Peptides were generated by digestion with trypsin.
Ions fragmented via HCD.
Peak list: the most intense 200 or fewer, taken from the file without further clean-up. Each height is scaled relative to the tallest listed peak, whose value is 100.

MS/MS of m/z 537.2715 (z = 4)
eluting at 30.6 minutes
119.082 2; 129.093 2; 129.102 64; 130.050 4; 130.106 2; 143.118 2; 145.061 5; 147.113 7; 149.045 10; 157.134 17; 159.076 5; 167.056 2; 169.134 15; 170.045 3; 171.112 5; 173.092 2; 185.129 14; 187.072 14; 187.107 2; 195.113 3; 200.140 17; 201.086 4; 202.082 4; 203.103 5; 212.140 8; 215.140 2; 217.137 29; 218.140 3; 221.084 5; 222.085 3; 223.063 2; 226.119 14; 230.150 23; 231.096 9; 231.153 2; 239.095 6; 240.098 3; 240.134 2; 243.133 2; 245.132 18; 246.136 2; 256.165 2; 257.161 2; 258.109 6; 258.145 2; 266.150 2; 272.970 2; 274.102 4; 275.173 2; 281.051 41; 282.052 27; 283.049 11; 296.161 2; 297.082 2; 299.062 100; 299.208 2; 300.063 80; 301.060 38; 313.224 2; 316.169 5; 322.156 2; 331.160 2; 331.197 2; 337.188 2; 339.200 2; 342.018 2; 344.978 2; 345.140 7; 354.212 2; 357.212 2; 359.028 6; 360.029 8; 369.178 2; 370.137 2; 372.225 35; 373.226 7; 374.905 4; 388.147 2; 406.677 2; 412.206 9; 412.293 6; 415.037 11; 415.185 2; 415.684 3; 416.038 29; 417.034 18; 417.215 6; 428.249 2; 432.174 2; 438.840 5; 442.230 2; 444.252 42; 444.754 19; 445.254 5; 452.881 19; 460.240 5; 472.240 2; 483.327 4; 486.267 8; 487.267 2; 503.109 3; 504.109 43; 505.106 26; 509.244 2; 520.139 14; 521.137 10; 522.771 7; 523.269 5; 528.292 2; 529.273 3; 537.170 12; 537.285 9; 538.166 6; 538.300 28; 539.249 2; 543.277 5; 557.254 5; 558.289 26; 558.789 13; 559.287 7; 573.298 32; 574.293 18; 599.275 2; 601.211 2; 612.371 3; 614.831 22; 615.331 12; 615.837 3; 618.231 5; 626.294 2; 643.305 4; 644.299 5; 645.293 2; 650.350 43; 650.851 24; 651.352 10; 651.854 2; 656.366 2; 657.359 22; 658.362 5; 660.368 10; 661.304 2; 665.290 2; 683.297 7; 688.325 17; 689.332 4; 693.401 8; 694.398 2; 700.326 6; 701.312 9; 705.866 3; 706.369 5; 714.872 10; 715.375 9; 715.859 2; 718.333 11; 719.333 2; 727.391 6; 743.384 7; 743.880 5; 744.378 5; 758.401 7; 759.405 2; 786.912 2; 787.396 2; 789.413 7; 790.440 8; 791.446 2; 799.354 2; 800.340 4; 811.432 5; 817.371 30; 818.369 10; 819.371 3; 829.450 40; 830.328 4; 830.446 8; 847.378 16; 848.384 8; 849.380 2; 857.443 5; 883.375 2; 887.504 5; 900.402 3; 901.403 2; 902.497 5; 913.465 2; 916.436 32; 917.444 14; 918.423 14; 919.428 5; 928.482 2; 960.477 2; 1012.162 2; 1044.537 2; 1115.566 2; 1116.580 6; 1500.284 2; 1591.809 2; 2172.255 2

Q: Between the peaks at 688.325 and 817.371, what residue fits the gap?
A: The residue mass of glutamate (E) is 129.043, which matches the gap of 129.046.

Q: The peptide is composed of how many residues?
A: A total of 20 residues.

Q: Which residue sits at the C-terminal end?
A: Lysine (K).

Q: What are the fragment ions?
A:
y1-H2O: 129.10
y1-H2O isotope: 130.11
y1: 147.11
b2-H2O: 212.14
b2: 230.15
b2 isotope: 231.15
int. GEA-H2O: 240.10
int. ALA: 256.17
y2-H2O: 257.16
int. GEA: 258.11
y2-NH3: 258.15
int. SGE: 274.10
y2: 275.17
int. AKV: 299.21
int. LAK: 313.22
b6-H2O²⁺: 322.16
b6²⁺: 331.16
b3: 331.20
int. KVE-H2O: 339.20
int. TEN: 345.14
y3-H2O: 354.21
int. KVE: 357.21
y3: 372.23
y3 isotope: 373.23
int. ENSG: 388.15
int. LAKV: 412.29
b8-H2O²⁺: 415.19
b8-NH3²⁺: 415.68
int. AKVE: 428.25
int. TENS: 432.17
b4-H2O: 442.23
b4: 460.24
int. KVED: 472.24
y4: 486.27
y4 isotope: 487.27
y9²⁺: 522.77
y9²⁺ isotope: 523.27
b5-NH3: 557.25
y10²⁺: 558.29
y10²⁺ isotope: 558.79
y10²⁺ 2nd isotope: 559.29
y5: 573.30
b5: 574.29
y11²⁺: 614.83
y11²⁺ isotope: 615.33
y11²⁺ 2nd isotope: 615.84
b6-H2O: 643.31
b6-NH3: 644.30
y12²⁺: 650.35
y12²⁺ isotope: 650.85
y12²⁺ 2nd isotope: 651.35
y12²⁺ 3rd isotope: 651.85
y6: 688.33
y6 isotope: 689.33
b7-H2O: 700.33
b7-NH3: 701.31
y13-H2O²⁺: 705.87
y13²⁺: 714.87
y13²⁺ isotope: 715.38
b7: 718.33
b7 isotope: 719.33
y14²⁺: 743.38
y14²⁺ isotope: 743.88
y14²⁺ 2nd isotope: 744.38
b15²⁺: 787.40
y7-H2O: 799.35
y7-NH3: 800.34
y7: 817.37
y7 isotope: 818.37
y7 2nd isotope: 819.37
b8: 847.38
b8 isotope: 848.38
b9-H2O: 900.40
b9-H2O isotope: 901.40
y8: 916.44
y8 isotope: 917.44
b9: 918.42
b9 isotope: 919.43
y9: 1044.54
y10: 1115.57

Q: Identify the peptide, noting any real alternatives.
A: TKTENSGEALAKVEDSNPQK
Confidence: confident

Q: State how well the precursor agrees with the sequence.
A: By calculation the m/z is 537.2710, which means an error of +0.9 ppm.

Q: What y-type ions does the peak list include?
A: y1, y2, y3, y4, y5, y6, y7, y8, y9, y10, y11, y12, y13 and y14.

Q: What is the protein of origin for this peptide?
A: Thymocyte nuclear protein 1 (THYN1, Q9P016), residues 23 to 42.

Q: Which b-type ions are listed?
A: b2, b3, b4, b5, b6, b7, b8, b9 and b15.